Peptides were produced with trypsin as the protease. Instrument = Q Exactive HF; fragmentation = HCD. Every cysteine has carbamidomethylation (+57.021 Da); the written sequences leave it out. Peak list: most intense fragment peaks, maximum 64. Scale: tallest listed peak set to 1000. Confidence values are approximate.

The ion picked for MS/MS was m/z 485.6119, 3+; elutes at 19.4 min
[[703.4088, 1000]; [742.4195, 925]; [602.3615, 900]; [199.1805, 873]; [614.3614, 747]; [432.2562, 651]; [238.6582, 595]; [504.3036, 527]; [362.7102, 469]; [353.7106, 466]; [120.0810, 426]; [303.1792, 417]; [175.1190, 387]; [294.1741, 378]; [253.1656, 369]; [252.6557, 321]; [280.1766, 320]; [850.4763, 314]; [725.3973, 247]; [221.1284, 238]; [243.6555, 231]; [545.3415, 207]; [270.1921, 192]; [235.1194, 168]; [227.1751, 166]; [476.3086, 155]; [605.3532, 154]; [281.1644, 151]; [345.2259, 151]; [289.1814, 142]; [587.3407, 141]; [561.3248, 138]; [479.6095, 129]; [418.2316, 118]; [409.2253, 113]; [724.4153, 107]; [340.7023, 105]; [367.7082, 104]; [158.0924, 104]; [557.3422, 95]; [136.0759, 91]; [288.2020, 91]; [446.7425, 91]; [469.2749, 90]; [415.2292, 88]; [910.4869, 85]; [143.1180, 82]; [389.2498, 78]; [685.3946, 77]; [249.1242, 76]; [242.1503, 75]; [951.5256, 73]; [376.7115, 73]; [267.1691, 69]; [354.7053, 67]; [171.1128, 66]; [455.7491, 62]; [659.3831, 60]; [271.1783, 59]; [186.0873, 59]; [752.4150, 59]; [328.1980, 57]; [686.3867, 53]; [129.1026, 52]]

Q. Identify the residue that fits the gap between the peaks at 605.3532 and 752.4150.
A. That is a gap of 147.0618, so it matches phenylalanine (F) (residue mass 147.0684).

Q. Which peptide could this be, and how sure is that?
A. IRPHTFTGLSGLR
Confidence in the match: very strong

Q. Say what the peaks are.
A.
175.1190,y1
288.2020,y2
345.2259,y3
432.2562,y4
545.3415,y5
602.3615,y6
703.4088,y7
850.4763,y8
951.5256,y9
270.1921,b2
504.3036,b4
252.6557,b4(2+)
605.3532,b5
303.1792,b5(2+)
752.4150,b6
376.7115,b6(2+)
910.4869,b8
455.7491,b8(2+)
158.0924,y1-NH3
271.1783,y2-NH3
328.1980,y3-NH3
415.2292,y4-NH3
685.3946,y7-H2O
686.3867,y7-NH3
253.1656,b2-NH3
587.3407,b5-H2O
294.1741,b5-H2O(2+)
367.7082,b6-H2O(2+)
418.2316,b7-H2O(2+)
446.7425,b8-H2O(2+)
476.3086,a4
479.6095,precursor-H2O(3+)
143.1180,int(GL-CO)
171.1128,int(GL)
221.1284,int(TF-CO)
235.1194,int(PH)
249.1242,int(TF)
120.0810,immonium F
Further peaks fit a co-eluting peptide: LIQGAPTIR (2+, m/z 484.80): b2 227.1751, y3 389.2498, y5 557.3422, y6 614.3614, y7 742.4195